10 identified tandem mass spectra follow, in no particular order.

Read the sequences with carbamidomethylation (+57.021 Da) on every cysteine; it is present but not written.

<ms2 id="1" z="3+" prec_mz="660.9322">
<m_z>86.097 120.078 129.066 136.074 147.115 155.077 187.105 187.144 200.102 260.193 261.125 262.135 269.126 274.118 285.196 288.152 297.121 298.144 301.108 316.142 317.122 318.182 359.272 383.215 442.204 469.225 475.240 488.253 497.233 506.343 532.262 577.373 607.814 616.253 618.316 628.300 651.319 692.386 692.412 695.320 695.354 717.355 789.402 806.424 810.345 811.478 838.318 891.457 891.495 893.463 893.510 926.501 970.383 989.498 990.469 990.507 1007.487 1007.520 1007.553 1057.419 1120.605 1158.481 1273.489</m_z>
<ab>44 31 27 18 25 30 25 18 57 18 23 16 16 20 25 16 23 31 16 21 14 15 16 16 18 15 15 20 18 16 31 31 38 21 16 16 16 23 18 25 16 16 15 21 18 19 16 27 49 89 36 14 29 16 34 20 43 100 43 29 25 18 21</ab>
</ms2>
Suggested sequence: ASFCLEDTSCDYGYHR (confidence 99%)
Calculated monoisotopic mass: 1979.7778 Da
Share of listed intensity explained: 18%
Bonds covered: 9 of 15
Annotated peaks: 86.10 -> immonium L/I, 120.08 -> immonium F, 532.26 -> y4, 970.38 -> y7, 1057.42 -> y8, 695.32 -> y5, 1273.49 -> y10, 1158.48 -> y9, 136.07 -> immonium Y, 810.35 -> y6, 838.32 -> y13^2, 475.24 -> y3

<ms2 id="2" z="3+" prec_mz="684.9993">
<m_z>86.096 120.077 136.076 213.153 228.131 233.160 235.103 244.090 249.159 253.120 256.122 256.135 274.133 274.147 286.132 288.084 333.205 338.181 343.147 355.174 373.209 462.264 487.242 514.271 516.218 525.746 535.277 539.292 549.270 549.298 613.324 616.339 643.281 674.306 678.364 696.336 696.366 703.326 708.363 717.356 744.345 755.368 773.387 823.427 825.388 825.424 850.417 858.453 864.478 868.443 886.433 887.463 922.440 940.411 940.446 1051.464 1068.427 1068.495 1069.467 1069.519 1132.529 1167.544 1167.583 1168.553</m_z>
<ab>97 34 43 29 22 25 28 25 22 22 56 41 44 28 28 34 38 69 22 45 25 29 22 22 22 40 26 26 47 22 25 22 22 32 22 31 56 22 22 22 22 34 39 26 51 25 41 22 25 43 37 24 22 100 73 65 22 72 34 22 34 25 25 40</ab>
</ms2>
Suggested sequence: SSVVLDDGLVQDEFSESVK (confidence 90%)
Calculated monoisotopic mass: 2051.9899 Da
Share of listed intensity explained: 35%
Bonds covered: 9 of 18
Annotated peaks: 940.41 -> y8, 86.10 -> immonium L/I, 1068.50 -> y9, 1051.46 -> y9-NH3, 696.37 -> y6, 825.39 -> y7, 868.44 -> b9-H2O, 256.14 -> b3-H2O, 525.75 -> y9-H2O^2, 773.39 -> b8, 755.37 -> b8-H2O, 288.08 -> internal DDG, 462.26 -> y4, 373.21 -> b4, 1167.54 -> y10, 549.30 -> y5

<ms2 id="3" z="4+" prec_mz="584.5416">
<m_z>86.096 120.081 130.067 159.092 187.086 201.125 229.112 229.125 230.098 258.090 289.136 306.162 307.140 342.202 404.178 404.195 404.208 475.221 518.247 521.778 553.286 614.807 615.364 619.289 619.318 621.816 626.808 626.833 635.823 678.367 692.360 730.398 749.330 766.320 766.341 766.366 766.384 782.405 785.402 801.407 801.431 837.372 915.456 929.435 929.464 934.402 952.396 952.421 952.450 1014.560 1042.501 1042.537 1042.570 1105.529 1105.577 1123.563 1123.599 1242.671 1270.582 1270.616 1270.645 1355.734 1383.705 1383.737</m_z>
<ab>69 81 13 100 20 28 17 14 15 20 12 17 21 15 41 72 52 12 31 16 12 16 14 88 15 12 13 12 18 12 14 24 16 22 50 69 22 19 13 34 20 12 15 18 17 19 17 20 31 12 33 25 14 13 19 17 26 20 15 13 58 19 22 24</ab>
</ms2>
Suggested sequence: LDLPNRPETSFLWFTNPCK (confidence 99%)
Calculated monoisotopic mass: 2334.1467 Da
Share of listed intensity explained: 50%
Bonds covered: 9 of 18
Annotated peaks: 159.09 -> immonium W, 619.29 -> y5, 120.08 -> immonium F, 404.20 -> y3, 86.10 -> immonium L/I, 766.37 -> y6, 1270.65 -> b11, 518.25 -> y4, 201.13 -> a2, 1383.74 -> b12, 307.14 -> y2, 258.09 -> internal PC, 952.42 -> y7, 1105.58 -> b10-H2O, 1355.73 -> a12, 635.82 -> b11^2, 1123.56 -> b10, 749.33 -> y6-NH3, 342.20 -> b3, 692.36 -> b12^2, 626.81 -> b11-H2O^2, 785.40 -> b13^2, 553.29 -> b10-H2O^2

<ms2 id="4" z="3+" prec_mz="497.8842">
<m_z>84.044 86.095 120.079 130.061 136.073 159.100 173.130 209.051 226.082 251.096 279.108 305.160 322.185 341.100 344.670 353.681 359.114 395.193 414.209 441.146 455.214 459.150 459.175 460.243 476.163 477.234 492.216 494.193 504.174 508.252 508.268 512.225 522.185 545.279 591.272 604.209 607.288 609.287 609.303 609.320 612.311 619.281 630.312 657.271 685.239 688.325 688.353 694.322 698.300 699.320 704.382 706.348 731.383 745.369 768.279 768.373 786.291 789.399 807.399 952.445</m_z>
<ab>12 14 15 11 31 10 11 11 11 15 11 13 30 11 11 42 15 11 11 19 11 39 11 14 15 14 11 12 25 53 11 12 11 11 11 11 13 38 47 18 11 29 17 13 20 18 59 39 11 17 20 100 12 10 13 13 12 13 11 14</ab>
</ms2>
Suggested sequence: ENDYYTPTGEFR (confidence 99%)
Calculated monoisotopic mass: 1490.6314 Da
Share of listed intensity explained: 50%
Bonds covered: 7 of 11
Annotated peaks: 706.35 -> y6, 688.35 -> y6-H2O, 508.25 -> y4, 609.30 -> y5, 353.68 -> y6^2, 136.07 -> immonium Y, 322.19 -> y2, 504.17 -> b4-H2O, 685.24 -> b5, 120.08 -> immonium F, 359.11 -> b3, 952.45 -> y8-H2O, 789.40 -> y7-H2O, 305.16 -> y2-NH3, 768.28 -> b6-H2O, 84.04 -> immonium E-H2O, 786.29 -> b6, 492.22 -> parent-NH3^3, 522.19 -> b4, 226.08 -> b2-H2O, 344.67 -> y6-H2O^2, 395.19 -> y7-H2O^2, 807.40 -> y7

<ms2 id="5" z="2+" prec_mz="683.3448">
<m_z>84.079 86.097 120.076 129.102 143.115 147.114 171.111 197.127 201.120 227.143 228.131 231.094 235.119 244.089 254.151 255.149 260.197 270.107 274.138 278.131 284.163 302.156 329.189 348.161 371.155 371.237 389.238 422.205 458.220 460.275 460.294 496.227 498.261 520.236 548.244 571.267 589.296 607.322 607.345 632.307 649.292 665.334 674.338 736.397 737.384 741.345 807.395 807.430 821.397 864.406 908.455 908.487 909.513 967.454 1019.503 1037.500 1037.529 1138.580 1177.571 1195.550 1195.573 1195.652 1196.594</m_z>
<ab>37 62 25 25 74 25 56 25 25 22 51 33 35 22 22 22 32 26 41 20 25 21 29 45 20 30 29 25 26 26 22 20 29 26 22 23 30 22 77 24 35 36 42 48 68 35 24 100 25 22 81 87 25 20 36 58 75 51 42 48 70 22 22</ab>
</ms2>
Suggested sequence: GLGTETAEFAELK (confidence 99%)
Calculated monoisotopic mass: 1364.6824 Da
Share of listed intensity explained: 49%
Bonds covered: 11 of 12
Annotated peaks: 807.43 -> y7, 908.49 -> y8, 607.35 -> y5, 1037.53 -> y9, 143.12 -> a2, 1195.57 -> y11, 86.10 -> immonium L/I, 171.11 -> b2, 228.13 -> b3, 1138.58 -> y10, 736.40 -> y6, 674.34 -> parent-H2O^2, 1177.57 -> y11-H2O, 84.08 -> immonium K-NH3, 1019.50 -> y9-H2O, 741.35 -> b8-H2O, 260.20 -> y2, 589.30 -> y11-H2O^2, 389.24 -> y3, 458.22 -> b5, 460.28 -> y4, 129.10 -> y1-H2O, 147.11 -> y1

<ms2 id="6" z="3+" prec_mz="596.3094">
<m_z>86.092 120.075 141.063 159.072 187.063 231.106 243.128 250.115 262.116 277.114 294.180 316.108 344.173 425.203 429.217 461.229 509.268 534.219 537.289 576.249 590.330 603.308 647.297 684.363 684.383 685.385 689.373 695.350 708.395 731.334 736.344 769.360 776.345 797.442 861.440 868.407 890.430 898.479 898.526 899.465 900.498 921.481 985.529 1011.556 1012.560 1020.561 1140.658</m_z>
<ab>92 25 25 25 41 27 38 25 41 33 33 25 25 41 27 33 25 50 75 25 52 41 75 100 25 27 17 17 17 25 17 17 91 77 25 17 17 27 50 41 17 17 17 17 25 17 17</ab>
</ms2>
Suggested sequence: GEEFALEITIFNYLK (confidence 90%)
Calculated monoisotopic mass: 1785.9189 Da
Share of listed intensity explained: 40%
Bonds covered: 8 of 14
Annotated peaks: 684.36 -> y5, 86.09 -> immonium L/I, 776.35 -> b7, 797.44 -> y6, 647.30 -> b6, 537.29 -> y4, 534.22 -> b5, 898.48 -> y7, 159.07 -> a2, 316.11 -> b3, 1011.56 -> y8

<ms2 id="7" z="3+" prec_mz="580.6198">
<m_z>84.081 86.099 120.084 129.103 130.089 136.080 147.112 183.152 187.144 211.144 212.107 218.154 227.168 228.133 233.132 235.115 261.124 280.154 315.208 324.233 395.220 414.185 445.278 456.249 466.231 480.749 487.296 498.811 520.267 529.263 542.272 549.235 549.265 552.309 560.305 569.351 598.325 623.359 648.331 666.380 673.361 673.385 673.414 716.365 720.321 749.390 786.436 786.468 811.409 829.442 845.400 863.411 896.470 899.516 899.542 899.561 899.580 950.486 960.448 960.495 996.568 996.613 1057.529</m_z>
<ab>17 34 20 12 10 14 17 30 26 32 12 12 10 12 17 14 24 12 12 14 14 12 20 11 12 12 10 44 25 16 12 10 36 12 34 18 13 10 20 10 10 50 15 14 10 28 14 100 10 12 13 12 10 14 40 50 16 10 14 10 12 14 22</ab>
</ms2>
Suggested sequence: TLSFSFPPNTVTGSER (confidence 90%)
Calculated monoisotopic mass: 1738.8526 Da
Share of listed intensity explained: 21%
Bonds covered: 6 of 15
Annotated peaks: 549.27 -> y5, 86.10 -> immonium L/I, 749.39 -> y7, 187.14 -> a2, 520.27 -> y10-H2O^2, 1057.53 -> y10, 648.33 -> y6, 529.26 -> y10^2, 845.40 -> y8-H2O, 480.75 -> y9^2, 863.41 -> y8, 811.41 -> y15-NH3^2

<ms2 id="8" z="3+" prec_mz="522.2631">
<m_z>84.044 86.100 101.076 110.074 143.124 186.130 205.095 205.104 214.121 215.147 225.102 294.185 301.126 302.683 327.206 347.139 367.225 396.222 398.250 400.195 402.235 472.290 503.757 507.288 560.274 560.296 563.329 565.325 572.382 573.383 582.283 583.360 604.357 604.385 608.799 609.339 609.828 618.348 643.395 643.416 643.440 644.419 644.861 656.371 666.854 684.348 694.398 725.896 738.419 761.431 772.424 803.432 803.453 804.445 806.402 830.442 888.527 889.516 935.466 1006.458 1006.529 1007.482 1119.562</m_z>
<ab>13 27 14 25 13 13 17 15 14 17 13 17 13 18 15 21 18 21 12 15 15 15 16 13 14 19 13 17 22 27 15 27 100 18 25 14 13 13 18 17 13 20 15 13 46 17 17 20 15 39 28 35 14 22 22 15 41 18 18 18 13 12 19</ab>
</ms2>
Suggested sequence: TMNVLAESDPGFKR (confidence 99%)
Calculated monoisotopic mass: 1563.7715 Da
Share of listed intensity explained: 27%
Bonds covered: 7 of 13
Annotated peaks: 604.36 -> y5, 666.85 -> y12^2, 806.40 -> y7, 347.14 -> b3, 1119.56 -> y10, 560.30 -> y10^2, 302.68 -> y5^2, 935.47 -> y8, 503.76 -> y9^2, 205.10 -> a2, 327.21 -> internal NVL, 84.04 -> immonium E-H2O, 609.83 -> y11^2

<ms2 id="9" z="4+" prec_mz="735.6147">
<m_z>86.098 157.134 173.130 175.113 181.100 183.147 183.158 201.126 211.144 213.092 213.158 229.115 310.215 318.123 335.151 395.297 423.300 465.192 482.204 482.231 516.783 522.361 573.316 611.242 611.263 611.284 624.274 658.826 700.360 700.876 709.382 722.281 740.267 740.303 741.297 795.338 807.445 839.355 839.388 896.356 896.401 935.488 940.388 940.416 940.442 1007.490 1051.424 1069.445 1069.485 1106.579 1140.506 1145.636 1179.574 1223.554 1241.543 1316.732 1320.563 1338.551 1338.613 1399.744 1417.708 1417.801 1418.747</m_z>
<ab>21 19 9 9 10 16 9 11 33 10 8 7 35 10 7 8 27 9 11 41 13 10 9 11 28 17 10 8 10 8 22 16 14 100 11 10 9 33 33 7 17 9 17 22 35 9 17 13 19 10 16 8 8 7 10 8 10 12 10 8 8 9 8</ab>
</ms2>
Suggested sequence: AIPLVLVSGNHDIGNTPTAETVEEFCR (confidence 90%)
Calculated monoisotopic mass: 2938.4495 Da
Share of listed intensity explained: 40%
Bonds covered: 10 of 26
Annotated peaks: 740.30 -> y5, 310.22 -> internal PLV, 839.39 -> y6, 611.26 -> y4, 423.30 -> internal IPLV, 940.42 -> y7, 86.10 -> immonium L/I, 157.13 -> a2, 722.28 -> y5-H2O, 1140.51 -> y9, 1069.45 -> y8, 1320.56 -> y11-H2O, 1241.54 -> y10, 318.12 -> y2-NH3, 1338.61 -> y11, 465.19 -> y3-NH3, 335.15 -> y2, 1223.55 -> y22^2

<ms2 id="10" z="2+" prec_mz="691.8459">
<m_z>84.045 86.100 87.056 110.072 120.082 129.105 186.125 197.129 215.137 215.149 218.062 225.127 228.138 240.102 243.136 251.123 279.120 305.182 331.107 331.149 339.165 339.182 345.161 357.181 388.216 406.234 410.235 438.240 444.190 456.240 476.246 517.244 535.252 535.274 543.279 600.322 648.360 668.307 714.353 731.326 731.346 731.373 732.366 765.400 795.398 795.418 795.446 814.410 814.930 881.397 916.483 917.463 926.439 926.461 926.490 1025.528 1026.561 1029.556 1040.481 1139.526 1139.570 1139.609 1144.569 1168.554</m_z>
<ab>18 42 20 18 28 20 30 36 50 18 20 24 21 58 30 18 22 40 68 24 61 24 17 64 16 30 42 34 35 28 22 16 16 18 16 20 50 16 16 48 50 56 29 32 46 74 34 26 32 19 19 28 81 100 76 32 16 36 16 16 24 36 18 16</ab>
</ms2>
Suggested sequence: ELNVMFIETSAK at M+1 (confidence 90%)
Calculated monoisotopic mass: 1380.6959 Da
Share of listed intensity explained: 36%
Bonds covered: 8 of 11
Annotated peaks: 926.46 -> y8, 795.42 -> y7, 357.18 -> b3, 339.17 -> b3-H2O, 215.14 -> a2, 648.36 -> y6, 305.18 -> y3, 438.24 -> b4-H2O, 1025.53 -> y9, 406.23 -> y4, 243.14 -> b2, 120.08 -> immonium F, 456.24 -> b4, 225.13 -> b2-H2O, 1139.57 -> y10, 87.06 -> immonium N, 535.27 -> y5, 84.05 -> immonium E-H2O, 345.16 -> internal NVM, 388.22 -> y4-H2O

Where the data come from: Source organism: Homo sapiens. Deep one-shot shotgun proteome profiling of an adult human dermal fibroblast cell line using a two-meter monolithic silica C18 capillary column without prefractionation. Triplicate measurements were merged to build a customised protein database for a project on iPS cells. Enzyme: trypsin. Measured on TripleTOF 5600.